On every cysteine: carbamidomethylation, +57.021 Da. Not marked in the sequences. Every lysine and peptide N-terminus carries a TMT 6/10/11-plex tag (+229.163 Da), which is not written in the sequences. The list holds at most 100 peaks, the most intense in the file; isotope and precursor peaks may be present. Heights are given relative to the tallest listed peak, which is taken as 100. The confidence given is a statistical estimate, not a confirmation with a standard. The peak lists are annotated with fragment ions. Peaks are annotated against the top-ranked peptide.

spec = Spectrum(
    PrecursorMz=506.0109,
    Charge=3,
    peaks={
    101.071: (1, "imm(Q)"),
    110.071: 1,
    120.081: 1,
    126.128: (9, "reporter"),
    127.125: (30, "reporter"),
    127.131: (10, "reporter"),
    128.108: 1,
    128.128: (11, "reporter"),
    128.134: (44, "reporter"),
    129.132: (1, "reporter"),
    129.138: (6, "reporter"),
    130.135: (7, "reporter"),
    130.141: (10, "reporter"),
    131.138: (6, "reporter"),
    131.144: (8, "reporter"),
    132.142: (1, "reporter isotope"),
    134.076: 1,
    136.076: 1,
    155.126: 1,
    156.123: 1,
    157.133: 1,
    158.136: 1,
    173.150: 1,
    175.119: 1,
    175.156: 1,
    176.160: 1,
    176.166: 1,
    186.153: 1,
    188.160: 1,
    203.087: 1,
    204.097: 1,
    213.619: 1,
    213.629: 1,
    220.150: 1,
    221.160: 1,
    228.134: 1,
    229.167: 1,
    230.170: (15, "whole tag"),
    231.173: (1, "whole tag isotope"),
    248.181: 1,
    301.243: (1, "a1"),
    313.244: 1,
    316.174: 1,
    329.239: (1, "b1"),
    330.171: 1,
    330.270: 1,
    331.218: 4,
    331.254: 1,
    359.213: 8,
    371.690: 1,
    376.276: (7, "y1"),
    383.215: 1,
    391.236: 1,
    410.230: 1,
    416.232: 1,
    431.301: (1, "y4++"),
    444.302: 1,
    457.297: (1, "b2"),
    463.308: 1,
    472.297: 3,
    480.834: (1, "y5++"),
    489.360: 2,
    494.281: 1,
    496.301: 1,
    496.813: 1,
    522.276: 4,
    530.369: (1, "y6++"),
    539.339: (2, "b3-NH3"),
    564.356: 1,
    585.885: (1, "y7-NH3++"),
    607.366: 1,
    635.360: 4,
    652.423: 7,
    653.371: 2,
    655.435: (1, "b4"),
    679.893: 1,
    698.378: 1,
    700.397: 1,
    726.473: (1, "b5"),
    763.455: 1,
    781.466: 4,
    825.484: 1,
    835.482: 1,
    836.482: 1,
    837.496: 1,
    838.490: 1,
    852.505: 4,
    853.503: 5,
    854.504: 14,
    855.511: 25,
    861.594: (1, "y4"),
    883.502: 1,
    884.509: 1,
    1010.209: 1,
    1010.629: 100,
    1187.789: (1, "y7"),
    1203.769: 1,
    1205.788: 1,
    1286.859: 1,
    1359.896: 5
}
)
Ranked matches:
#1 VQVVAGKK | 60%
Neutral mass: 1515.011 Da

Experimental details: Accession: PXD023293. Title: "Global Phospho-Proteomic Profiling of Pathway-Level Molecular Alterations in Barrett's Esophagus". The origin of the sample is Homo sapiens. Sample details: material: esophageal biopsy; multiplexed: Barrett's esophagus, paired adjacent normal and non-Barrett's control biopsies. The peptides result from digestion with trypsin. Data were collected on Q Exactive HF-X. Fragment peaks have been charge-reduced to 1+ wherever their charge could be determined.